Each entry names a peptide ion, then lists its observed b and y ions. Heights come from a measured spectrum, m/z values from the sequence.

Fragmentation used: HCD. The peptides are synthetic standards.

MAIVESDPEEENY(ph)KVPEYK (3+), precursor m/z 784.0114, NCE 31
mz 147.113; h 16; ion y1
mz 203.085; h 80; ion b2
mz 310.176; h 37; ion y2
mz 316.169; h 44; ion b3
mz 536.271; h 100; ion y4
mz 635.340; h 6; ion y5
mz 802.848; h 91; ion y12++
mz 860.361; h 6; ion y13++
mz 903.877; h 18; ion y14++
mz 968.398; h 17; ion y15++
mz 1017.933; h 27; ion y16++
mz 1109.993; h 4; ion y18++
mz 1120.507; h 6; ion y8
mz 1249.550; h 4; ion y9
mz 1378.593; h 4; ion y10
mz 1604.688; h 5; ion y12

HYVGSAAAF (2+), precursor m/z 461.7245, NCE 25
mz 166.086; h 94; ion y1
mz 237.123; h 36; ion y2
mz 301.130; h 8; ion b2
mz 308.148; h 6; ion b6++
mz 343.666; h 16; ion b7++
mz 379.185; h 2; ion b8++
mz 400.198; h 4; ion b3
mz 457.219; h 2; ion b4
mz 544.251; h 4; ion b5
mz 615.289; h 40; ion b6
mz 686.326; h 100; ion b7
mz 757.363; h 73; ion b8

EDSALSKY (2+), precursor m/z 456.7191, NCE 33
mz 182.081; h 46; ion y1
mz 245.077; h 19; ion b2
mz 310.176; h 70; ion y2
mz 332.109; h 6; ion b3
mz 397.208; h 100; ion y3
mz 403.146; h 4; ion b4
mz 510.292; h 75; ion y4
mz 581.329; h 23; ion y5
mz 668.361; h 29; ion y6
mz 783.388; h 7; ion y7

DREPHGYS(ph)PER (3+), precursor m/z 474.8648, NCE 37
mz 175.119; h 72; ion y1
mz 201.111; h 6; ion y3++
mz 272.135; h 42; ion b2
mz 318.148; h 81; ion b5++
mz 346.659; h 54; ion b6++
mz 401.178; h 82; ion b3
mz 401.214; h 68; ion y3
mz 428.191; h 13; ion b7++
mz 498.231; h 100; ion b4
mz 568.213; h 5; ion y4
mz 635.290; h 25; ion b5
mz 692.311; h 22; ion b6
mz 788.297; h 9; ion y6

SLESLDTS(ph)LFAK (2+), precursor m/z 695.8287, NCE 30
mz 147.113; h 63; ion y1
mz 201.123; h 100; ion b2
mz 218.150; h 17; ion y2
mz 330.166; h 34; ion b3
mz 365.218; h 28; ion y3
mz 487.733; h 10; ion y8++
mz 645.301; h 12; ion y5
mz 746.348; h 24; ion y6
mz 861.375; h 45; ion y7
mz 974.459; h 26; ion y8
mz 1061.491; h 59; ion y9
mz 1190.534; h 24; ion y10

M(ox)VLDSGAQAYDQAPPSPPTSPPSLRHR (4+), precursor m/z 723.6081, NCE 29
mz 175.119; h 9; ion y1
mz 247.111; h 5; ion b2
mz 360.195; h 4; ion b3
mz 415.567; h 6; ion y11+++
mz 475.222; h 1; ion b4
mz 476.928; h 1; ion y13+++
mz 509.279; h 56; ion y14+++
mz 562.254; h 2; ion b5
mz 574.320; h 4; ion y10++
mz 619.276; h 2; ion b6
mz 622.847; h 17; ion y11++
mz 666.363; h 7; ion y12++
mz 690.313; h 5; ion b7
mz 714.889; h 30; ion y13++
mz 763.415; h 100; ion y14++
mz 798.934; h 10; ion y15++
mz 818.371; h 9; ion b8
mz 862.963; h 5; ion y16++
mz 889.408; h 15; ion b9
mz 906.438; h 4; ion b26+++
mz 920.477; h 9; ion y17++
mz 1002.008; h 4; ion y18++
mz 1037.527; h 2; ion y19++
mz 1052.472; h 2; ion b10
mz 1167.499; h 2; ion b11
mz 1366.594; h 2; ion b13

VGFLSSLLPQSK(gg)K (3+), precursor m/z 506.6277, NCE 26
mz 147.113; h 1; ion y1
mz 157.097; h 4; ion b2
mz 304.166; h 6; ion b3
mz 351.201; h 100; ion y5++
mz 389.251; h 4; ion y2
mz 407.743; h 7; ion y6++
mz 417.250; h 2; ion b4
mz 476.283; h 9; ion y3
mz 504.282; h 1; ion b5
mz 507.801; h 1; ion y8++
mz 551.317; h 7; ion y9++
mz 591.314; h 6; ion b6
mz 604.341; h 6; ion y4
mz 607.859; h 6; ion y10++
mz 681.393; h 6; ion y11++
mz 686.385; h 17; ion b12++
mz 701.394; h 97; ion y5
mz 704.398; h 19; ion b7
mz 709.904; h 12; ion y12++
mz 814.478; h 5; ion y6
mz 817.482; h 3; ion b8
mz 927.562; h 1; ion y7
mz 1014.594; h 1; ion y8
mz 1101.626; h 2; ion y9

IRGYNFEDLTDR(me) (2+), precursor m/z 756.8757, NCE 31
mz 189.135; h 96; ion y1
mz 270.192; h 19; ion b2
mz 498.233; h 4; ion b8++
mz 518.293; h 99; ion y4
mz 633.320; h 20; ion y5
mz 700.334; h 6; ion y11++
mz 751.389; h 5; ion b6
mz 762.363; h 12; ion y6
mz 880.431; h 14; ion b7
mz 909.431; h 17; ion y7
mz 995.458; h 100; ion b8
mz 1108.542; h 6; ion b9
mz 1186.537; h 4; ion y9
mz 1209.590; h 10; ion b10
mz 1243.559; h 56; ion y10
mz 1324.617; h 94; ion b11

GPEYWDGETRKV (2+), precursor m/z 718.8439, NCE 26
mz 155.081; h 31; ion b2
mz 246.181; h 8; ion y2
mz 284.124; h 85; ion b3
mz 447.187; h 23; ion b4
mz 503.330; h 15; ion y4
mz 577.285; h 31; ion y9++
mz 633.267; h 23; ion b5
mz 641.807; h 15; ion y10++
mz 660.304; h 38; ion b11++
mz 689.394; h 85; ion y6
mz 690.333; h 15; ion y11++
mz 748.294; h 38; ion b6
mz 804.421; h 92; ion y7
mz 990.500; h 100; ion y8
mz 1153.564; h 54; ion y9
mz 1191.506; h 15; ion b10
mz 1282.606; h 23; ion y10

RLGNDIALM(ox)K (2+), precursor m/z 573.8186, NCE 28
mz 147.113; h 40; ion y1
mz 294.148; h 73; ion y2
mz 335.188; h 7; ion b6++
mz 370.706; h 27; ion b7++
mz 407.232; h 27; ion y3
mz 427.248; h 13; ion b8++
mz 478.269; h 13; ion y4
mz 500.766; h 13; ion b9++
mz 556.284; h 73; ion b5
mz 591.353; h 27; ion y5
mz 669.368; h 33; ion b6
mz 740.405; h 87; ion b7
mz 853.489; h 100; ion b8
mz 1000.524; h 27; ion b9

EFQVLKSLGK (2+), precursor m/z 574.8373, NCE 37
mz 147.113; h 27; ion y1
mz 204.134; h 68; ion y2
mz 277.118; h 12; ion b2
mz 317.218; h 28; ion y3
mz 323.218; h 7; ion y6++
mz 372.753; h 2; ion y7++
mz 404.250; h 100; ion y4
mz 405.177; h 35; ion b3
mz 436.782; h 4; ion y8++
mz 504.245; h 8; ion b4
mz 510.316; h 7; ion y9++
mz 532.345; h 71; ion y5
mz 645.429; h 99; ion y6
mz 744.498; h 87; ion y7
mz 832.456; h 4; ion b7
mz 872.556; h 27; ion y8
mz 945.540; h 2; ion b8

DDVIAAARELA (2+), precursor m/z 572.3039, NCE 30
mz 203.139; h 2; ion y2
mz 231.061; h 24; ion b2
mz 330.130; h 63; ion b3
mz 407.743; h 1; ion y8++
mz 443.214; h 11; ion b4
mz 488.283; h 6; ion y4
mz 514.251; h 4; ion b5
mz 559.320; h 18; ion y5
mz 630.357; h 43; ion y6
mz 701.394; h 100; ion y7
mz 812.426; h 2; ion b8
mz 814.478; h 47; ion y8
mz 913.547; h 3; ion y9
mz 941.469; h 13; ion b9

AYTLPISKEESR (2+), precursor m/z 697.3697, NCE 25
mz 175.119; h 1; ion y1
mz 235.108; h 10; ion b2
mz 262.151; h 13; ion y2
mz 336.155; h 42; ion b3
mz 391.194; h 2; ion y3
mz 449.239; h 6; ion b4
mz 473.254; h 40; ion y8++
mz 520.236; h 3; ion y4
mz 529.796; h 15; ion y9++
mz 546.292; h 1; ion b5
mz 580.320; h 21; ion y10++
mz 648.331; h 3; ion y5
mz 661.851; h 5; ion y11++
mz 735.363; h 9; ion y6
mz 848.447; h 4; ion y7
mz 945.500; h 100; ion y8
mz 1003.546; h 1; ion b9
mz 1058.584; h 6; ion y9
mz 1132.589; h 7; ion b10
mz 1159.632; h 9; ion y10